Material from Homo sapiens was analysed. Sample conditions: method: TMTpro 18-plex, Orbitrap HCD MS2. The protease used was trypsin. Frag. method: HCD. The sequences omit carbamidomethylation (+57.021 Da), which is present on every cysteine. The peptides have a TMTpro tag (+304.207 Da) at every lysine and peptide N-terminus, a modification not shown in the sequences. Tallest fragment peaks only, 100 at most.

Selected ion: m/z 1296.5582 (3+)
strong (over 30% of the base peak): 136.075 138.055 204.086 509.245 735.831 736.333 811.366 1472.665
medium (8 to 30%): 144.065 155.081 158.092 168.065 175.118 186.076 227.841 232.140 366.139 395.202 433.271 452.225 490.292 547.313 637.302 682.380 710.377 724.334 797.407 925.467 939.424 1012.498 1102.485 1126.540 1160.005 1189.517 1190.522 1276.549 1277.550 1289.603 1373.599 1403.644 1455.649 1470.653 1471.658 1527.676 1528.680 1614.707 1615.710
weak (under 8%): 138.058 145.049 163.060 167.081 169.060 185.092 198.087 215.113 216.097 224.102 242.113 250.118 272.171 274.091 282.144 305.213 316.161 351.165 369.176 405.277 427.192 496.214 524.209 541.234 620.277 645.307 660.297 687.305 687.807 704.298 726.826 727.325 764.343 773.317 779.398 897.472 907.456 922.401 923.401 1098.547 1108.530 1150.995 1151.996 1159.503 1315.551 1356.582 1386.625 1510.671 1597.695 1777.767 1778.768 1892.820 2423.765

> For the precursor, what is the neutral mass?
By the relation M = (m/z − 1.00728) × 3, M is 3886.653 Da.

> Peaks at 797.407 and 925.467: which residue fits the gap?
Gap of 128.060 observed, consistent with residue mass 128.059 for glutamine (Q).

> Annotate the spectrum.
136.075: imm. Y
155.081: internal PG
158.092: y1-NH3
167.081: internal PS-H2O
175.118: y1
185.092: internal PS
198.087: internal SQ-H2O
215.113: y2-NH3
216.097: internal SQ
224.102: internal PGS-H2O
232.140: y2
242.113: internal PGS
282.144: internal PPS
305.213: cleaved tag
369.176: internal PPSS
395.202: y3
405.277: a1
427.192: internal PGSGQ
433.271: b1
452.225: y4
490.292: b2
509.245: y5
541.234: internal PGSGQN
547.313: b3
620.277: y6-NH3
637.302: y6
660.297: internal PPSSYQ
682.380: a4
687.305: y13 2+
687.807: y13 2+ iso1
710.377: b4
724.334: y7
726.826: y14-H2O 2+
727.325: y14-NH3 2+
735.831: y14 2+
736.333: y14 2+ iso1
764.343: y15 2+
779.398: b5-H2O
797.407: b5
811.366: y8
897.472: a6
907.456: b6-H2O
922.401: y9-NH3
923.401: y9-NH3 iso1
925.467: b6
939.424: y9
1012.498: b7
1098.547: a8
1102.485: y10
1108.530: b8-H2O
1126.540: b8
1150.995: y23-NH3 2+
1159.503: y23 2+
1189.517: y11
1190.522: y11 iso1
1276.549: y12
1277.550: y12 iso1
1289.603: b9
1356.582: y13-NH3
1373.599: y13
1386.625: b10-NH3
1403.644: b10
1470.653: y14
1471.658: y14 iso1
1472.665: b11-H3PO4
1527.676: y15
1528.680: y15 iso1
1614.707: y16
1615.710: y16 iso1
1777.767: y17
1778.768: y17 iso1

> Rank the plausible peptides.
QGGYSQSNYNS(+79.97)PGSGQNYSGPPSSYQSSQGGYGR
Estimated probability: 98%
Competing matches: n/a

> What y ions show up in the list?
y1, y2, y3, y4, y5, y6, y7, y8, y9, y10, y11, y12, y13, y14, y15, y16, y17 and y23.

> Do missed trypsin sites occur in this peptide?
It has none.

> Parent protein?
Interleukin enhancer-binding factor 3 (ILF3, Q12906), residues 850 to 883.

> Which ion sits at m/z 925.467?
m/z 925.467 represents b6, namely the first 6 residues (QGGYSQ), charge 1+.